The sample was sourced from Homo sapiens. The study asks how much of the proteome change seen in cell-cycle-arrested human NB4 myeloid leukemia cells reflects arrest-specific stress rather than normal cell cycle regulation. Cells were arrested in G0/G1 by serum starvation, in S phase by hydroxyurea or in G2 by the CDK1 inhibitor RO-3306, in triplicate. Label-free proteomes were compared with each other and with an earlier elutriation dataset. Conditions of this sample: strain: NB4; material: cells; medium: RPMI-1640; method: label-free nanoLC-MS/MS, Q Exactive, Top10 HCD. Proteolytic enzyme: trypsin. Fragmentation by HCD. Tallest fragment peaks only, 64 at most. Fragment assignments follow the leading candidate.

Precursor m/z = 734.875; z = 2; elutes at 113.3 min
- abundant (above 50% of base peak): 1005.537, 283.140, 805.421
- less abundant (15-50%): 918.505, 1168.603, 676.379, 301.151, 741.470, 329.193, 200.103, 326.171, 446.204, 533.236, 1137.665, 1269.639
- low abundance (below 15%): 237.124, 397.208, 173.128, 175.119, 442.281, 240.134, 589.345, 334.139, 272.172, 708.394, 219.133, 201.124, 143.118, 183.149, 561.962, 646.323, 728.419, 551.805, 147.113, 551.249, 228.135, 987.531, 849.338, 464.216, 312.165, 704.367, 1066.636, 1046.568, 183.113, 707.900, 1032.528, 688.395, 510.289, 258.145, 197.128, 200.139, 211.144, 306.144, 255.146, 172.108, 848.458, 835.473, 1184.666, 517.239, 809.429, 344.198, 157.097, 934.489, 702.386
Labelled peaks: 175.119 [y1]; 272.172 [y2]; 329.193 [y3]; 442.281 [y4]; 589.345 [y5]; 676.379 [y6]; 805.421 [y7]; 918.505 [y8]; 1005.537 [y9]; 1168.603 [y10]; 1269.639 [y11]; 200.103 [b2]; 301.151 [b3]; 464.216 [b4]; 551.249 [b5]; 255.146 [y2-NH3]; 312.165 [y3-NH3]; 987.531 [y9-H2O]; 283.140 [b3-H2O]; 446.204 [b4-H2O]; 533.236 [b5-H2O]; 646.323 [b6-H2O]; 172.108 [a2]; 173.128 [int(VT-CO)]; 183.113 [int(VT-H2O)]; 201.124 [int(VT)]
Interpretation: (carb)-GVTYSLESFLGPR
Match confidence: 99%
Alternative assignments: none close
Formula: C66H101N17O21 | Monoisotopic mass: 1467.7358 Da | Share of listed intensity explained: 67% | Order taken from the database: G1-V2